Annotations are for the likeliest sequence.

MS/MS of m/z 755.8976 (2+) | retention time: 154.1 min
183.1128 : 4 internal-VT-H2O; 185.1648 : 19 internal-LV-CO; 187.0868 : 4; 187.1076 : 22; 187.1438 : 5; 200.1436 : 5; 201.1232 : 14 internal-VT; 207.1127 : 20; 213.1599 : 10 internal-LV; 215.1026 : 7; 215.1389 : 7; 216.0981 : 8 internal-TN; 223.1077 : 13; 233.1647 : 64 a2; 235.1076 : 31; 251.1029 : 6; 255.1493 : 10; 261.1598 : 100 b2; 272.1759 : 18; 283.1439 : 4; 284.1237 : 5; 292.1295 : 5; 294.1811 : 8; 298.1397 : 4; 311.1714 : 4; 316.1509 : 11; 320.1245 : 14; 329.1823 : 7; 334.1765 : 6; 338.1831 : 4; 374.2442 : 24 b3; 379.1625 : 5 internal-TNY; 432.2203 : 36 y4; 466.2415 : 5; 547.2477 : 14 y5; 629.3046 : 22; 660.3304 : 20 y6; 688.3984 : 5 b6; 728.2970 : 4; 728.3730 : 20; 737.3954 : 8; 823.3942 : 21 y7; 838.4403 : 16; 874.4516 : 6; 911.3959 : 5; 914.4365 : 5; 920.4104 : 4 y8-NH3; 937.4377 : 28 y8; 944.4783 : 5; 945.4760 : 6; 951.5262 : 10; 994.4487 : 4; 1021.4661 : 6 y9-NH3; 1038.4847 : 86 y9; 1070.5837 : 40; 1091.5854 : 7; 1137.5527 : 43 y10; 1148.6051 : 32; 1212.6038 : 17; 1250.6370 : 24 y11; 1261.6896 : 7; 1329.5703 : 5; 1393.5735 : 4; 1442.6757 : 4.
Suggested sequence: LFLVTNYLDAADR
Assignment confidence: 0.99
Modified residues: none | Chemical formula: C69H107N17O21 | Calculated monoisotopic mass: 1509.7827 Da | Matched intensity: 54% | Cleavages seen: 8 of 12 | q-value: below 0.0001 | Measured neutral mass: 1509.781 Da | Order taken from the database: L1-F2, A10-R13

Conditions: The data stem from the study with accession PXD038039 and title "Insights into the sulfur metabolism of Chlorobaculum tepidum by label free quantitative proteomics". The sample originates from Chlorobaculum tepidum TLS. The sample: material: whole cell lysate; time: 20 hours post incubation. The protease used was trypsin. Peptide fragmentation: HCD.